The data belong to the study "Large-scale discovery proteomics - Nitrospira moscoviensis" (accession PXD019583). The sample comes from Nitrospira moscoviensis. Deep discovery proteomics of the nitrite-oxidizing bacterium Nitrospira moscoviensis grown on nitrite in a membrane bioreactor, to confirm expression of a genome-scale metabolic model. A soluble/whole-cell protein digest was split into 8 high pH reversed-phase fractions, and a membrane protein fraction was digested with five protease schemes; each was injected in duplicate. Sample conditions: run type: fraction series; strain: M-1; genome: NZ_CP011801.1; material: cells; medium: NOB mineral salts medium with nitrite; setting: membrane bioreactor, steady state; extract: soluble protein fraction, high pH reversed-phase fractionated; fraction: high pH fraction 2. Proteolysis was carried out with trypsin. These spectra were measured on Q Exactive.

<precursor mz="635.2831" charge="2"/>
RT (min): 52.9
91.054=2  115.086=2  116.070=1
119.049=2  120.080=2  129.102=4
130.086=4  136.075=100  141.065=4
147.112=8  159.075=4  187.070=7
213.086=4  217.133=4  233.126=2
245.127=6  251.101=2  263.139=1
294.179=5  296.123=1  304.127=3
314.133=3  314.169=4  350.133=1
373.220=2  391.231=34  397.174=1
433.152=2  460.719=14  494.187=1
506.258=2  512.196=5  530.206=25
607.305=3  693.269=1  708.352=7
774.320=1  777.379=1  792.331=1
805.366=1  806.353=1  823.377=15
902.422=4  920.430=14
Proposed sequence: ADYPN(+0.98)TTDPFK
Assignment confidence: secure, 99%
Modified residues: deamidation on N5; Formula: C57H80N12O21; Precursor mass error: -3.5 ppm; Explained intensity: 89%; Bonds covered: 9 of 10; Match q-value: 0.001; Organism: Nitrospira moscoviensis; Precursor neutral mass: 1268.552 Da
Fragment matches:
  136.075 Imm-Y
  391.231 y3
  530.206 int(PN(+0.98)TTD)
  823.377 y7
  920.430 y8
  460.719 y8++
  147.112 y1
  708.352 y6
  187.070 b2
  245.127 int(PF)
  294.179 y2
  217.133 int(PF-CO)
  129.102 y1-H2O
  213.086 int(PN(+0.98))
  159.075 a2
  902.422 y8-H2O
  130.086 y1-NH3
  607.305 y5
  314.133 int(PN(+0.98)T)
  120.080 Imm-F
  433.152 int(N(+0.98)TTD)
  506.258 y4
  373.220 y3-H2O
  296.123 int(PN(+0.98)T-H2O)
  806.353 y7-NH3
  350.133 b3
  805.366 y7-H2O